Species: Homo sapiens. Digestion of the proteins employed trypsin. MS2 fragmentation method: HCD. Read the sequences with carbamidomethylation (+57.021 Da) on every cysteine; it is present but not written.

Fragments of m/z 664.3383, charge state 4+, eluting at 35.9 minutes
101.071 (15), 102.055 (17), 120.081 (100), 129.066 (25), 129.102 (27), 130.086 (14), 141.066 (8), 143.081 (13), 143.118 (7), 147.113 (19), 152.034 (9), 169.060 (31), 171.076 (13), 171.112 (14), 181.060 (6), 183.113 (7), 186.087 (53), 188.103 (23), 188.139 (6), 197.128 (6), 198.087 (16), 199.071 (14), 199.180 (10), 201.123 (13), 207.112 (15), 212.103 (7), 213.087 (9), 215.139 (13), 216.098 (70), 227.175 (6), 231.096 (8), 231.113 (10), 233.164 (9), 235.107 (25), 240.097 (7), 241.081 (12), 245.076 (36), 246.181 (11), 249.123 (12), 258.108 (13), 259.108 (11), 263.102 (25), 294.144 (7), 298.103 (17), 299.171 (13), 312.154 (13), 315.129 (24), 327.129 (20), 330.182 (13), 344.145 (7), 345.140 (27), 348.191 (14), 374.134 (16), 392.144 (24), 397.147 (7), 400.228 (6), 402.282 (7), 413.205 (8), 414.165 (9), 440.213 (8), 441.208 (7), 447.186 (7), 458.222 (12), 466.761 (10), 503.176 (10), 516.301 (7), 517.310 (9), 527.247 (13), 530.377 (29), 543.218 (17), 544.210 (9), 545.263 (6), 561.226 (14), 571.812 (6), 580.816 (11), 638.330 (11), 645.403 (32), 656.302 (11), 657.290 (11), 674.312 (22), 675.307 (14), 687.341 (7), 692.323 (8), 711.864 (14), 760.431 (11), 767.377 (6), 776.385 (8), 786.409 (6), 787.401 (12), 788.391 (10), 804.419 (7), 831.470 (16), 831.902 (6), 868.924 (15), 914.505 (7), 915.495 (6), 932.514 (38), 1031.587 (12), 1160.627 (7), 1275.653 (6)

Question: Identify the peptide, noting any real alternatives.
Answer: NTEISFILGQEFDEVTADDRKVK (99%)

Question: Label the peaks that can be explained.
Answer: 101.071 immonium Q | 102.055 immonium E | 120.081 immonium F | 129.102 y1-18 | 130.086 y1-17 | 143.118 internal LG-28 | 147.113 y1 | 171.112 internal LG | 183.113 internal IS-18 | 186.087 internal GQ | 188.103 a2 | 198.087 b2-18 | 199.071 b2-17 | 199.180 internal IL-28 | 201.123 internal IS | 207.112 internal SF-28 | 213.087 internal TE-18 | 216.098 b2 | 227.175 internal IL | 231.096 internal TE | 235.107 internal SF | 240.097 internal QE-18 | 245.076 internal DE | 246.181 y2 | 258.108 internal QE | 263.102 internal FD | 299.171 internal LGQ | 315.129 internal GQE | 327.129 b3-18 | 330.182 internal ISF-18 | 344.145 internal DEV | 345.140 b3 | 348.191 internal ISF | 374.134 internal EFD-18 | 392.144 internal EFD | 400.228 internal DRK | 440.213 b4-18 | 458.222 b4 | 466.761 y8^2 | 527.247 b5-18 | 530.377 y4 | 571.812 y10-18^2 | 580.816 y10^2 | 638.330 y11^2 | 645.403 y5 | 674.312 b6-18 | 692.323 b6 | 711.864 y12^2 | 760.431 y6 | 767.377 y13-18^2 | 776.385 y13^2 | 787.401 b7-18 | 831.470 y7 | 831.902 y14-17^2 | 868.924 y15^2 | 914.505 y8-18 | 915.495 y8-17 | 932.514 y8 | 1031.587 y9 | 1160.627 y10 | 1275.653 y11